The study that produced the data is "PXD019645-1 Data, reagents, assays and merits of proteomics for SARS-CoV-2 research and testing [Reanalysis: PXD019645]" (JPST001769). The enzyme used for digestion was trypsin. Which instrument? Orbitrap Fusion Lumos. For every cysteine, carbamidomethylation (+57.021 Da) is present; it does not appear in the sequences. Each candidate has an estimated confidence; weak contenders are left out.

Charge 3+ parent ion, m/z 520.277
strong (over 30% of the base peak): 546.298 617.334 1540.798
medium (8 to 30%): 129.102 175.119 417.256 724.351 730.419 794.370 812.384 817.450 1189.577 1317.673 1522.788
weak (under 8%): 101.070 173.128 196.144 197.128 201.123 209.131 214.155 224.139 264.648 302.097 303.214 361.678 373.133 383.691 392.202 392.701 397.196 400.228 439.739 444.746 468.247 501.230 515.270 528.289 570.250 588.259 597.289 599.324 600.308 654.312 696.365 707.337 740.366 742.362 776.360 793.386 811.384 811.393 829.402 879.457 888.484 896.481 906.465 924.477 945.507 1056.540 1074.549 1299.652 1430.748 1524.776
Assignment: QLKDEGASLAENKR - very strong, 99%
Formula: C64H111N21O24 | Calculated mass: 1557.8111 Da | Explained intensity: 64% | Bond coverage: 13 of 13 | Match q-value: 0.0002 | Precursor neutral mass: 1557.809 Da | Residues the ladder does not order: none
Explained peaks: y1 +R = 175.119; y2 +K = 303.214; y3 +N = 417.256; y3(2+) = 209.131; y4 +E = 546.298; y5 +A = 617.334; y6 +L = 730.419; y7 +S = 817.450; y8 +A = 888.484; y8(2+) = 444.746; y9 +G = 945.507; y10 +E = 1074.549; y11 +D = 1189.577; y11(3+) = 397.196; y12 +K = 1317.673; y13 +L = 1430.748; b8 = 829.402; y3-17 = 400.228; y4-18 = 528.289; y4-18(2+) = 264.648; y5-18 = 599.324; y5-17 = 600.308; y10-18 = 1056.540; y12-18 = 1299.652; b2-18 = 224.139; b4-17 = 468.247; b5-17 = 597.289; b6-17 = 654.312; b8-18 = 811.393; b9-18 = 924.477; a1 = 101.070; a2 = 214.155; SL-28 internal = 173.128; SL internal = 201.123; DEG internal = 302.097; DEGA internal = 373.133